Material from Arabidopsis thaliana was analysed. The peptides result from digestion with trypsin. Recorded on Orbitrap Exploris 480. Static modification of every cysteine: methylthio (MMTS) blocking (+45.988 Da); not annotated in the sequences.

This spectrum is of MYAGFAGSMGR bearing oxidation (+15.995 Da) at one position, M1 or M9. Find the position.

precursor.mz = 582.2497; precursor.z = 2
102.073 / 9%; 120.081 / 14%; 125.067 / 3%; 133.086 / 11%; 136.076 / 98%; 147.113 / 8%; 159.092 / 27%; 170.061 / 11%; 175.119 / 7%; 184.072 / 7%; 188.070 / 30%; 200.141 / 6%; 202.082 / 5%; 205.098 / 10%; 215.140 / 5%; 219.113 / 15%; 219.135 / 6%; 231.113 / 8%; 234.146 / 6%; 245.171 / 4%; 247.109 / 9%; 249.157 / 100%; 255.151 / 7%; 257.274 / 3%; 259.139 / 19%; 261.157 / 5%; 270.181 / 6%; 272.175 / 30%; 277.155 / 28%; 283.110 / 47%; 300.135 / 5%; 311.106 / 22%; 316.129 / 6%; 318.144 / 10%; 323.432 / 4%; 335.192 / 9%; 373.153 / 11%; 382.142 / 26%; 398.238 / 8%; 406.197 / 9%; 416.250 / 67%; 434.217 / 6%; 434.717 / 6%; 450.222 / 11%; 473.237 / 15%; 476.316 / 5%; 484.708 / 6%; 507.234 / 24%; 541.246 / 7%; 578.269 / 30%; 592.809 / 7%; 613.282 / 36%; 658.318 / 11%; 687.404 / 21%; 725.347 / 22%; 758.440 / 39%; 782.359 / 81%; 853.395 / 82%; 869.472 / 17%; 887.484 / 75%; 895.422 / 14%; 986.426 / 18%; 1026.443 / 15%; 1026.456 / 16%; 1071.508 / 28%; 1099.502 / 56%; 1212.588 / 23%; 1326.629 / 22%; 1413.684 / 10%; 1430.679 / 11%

Modification site M1, peptide M[Oxidation]YAGFAGSMGR. When tested against y6 at 578.269, y8 at 782.359 and y9 at 853.395, the placement at M1 holds and the placement at M9 does not.

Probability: 0.99
Fragment ions:
| m/z | ion |
|---|---|
| 120.081 | immonium F |
| 136.076 | immonium Y |
| 175.119 | y1 |
| 247.109 | b2-CH4SO |
| 283.110 | a2 |
| 311.106 | b2 |
| 318.144 | b3-CH4SO |
| 382.142 | b3 |
| 507.234 | y5 |
| 578.269 | y6 |
| 725.347 | y7 |
| 782.359 | y8 |
| 853.395 | y9 |